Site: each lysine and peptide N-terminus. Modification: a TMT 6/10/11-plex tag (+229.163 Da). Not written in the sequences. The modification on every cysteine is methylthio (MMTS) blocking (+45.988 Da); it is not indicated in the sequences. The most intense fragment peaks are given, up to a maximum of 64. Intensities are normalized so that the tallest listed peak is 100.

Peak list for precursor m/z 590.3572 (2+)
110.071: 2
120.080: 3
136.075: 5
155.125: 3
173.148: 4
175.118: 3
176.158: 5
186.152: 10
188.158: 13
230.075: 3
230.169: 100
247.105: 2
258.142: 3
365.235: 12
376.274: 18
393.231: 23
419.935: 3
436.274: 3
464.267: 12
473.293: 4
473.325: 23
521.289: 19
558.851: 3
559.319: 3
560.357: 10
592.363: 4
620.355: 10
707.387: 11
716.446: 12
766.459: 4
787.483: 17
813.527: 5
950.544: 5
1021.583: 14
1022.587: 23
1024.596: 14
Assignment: YAGVSPK [99%]
Modified residues: only the fixed ones; Cleavages seen: 6 of 6; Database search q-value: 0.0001; Neutral mass: 1178.700 Da
Peak labels:
whole tag 230.169
y2 473.325
b1 393.231
b3 521.289
y1 376.274
y6 787.483
a1 365.235
b2 464.267
y5 716.446
b5 707.387
b4 620.355
y3 560.357
imm(Y) 136.075
a4 592.363
a2 436.274

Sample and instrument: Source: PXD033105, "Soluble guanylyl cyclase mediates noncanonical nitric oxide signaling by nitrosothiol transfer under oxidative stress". The study's record names Mus musculus and Rattus norvegicus. The protein sample was treated with trypsin for digestion. Recorded on Q Exactive HF.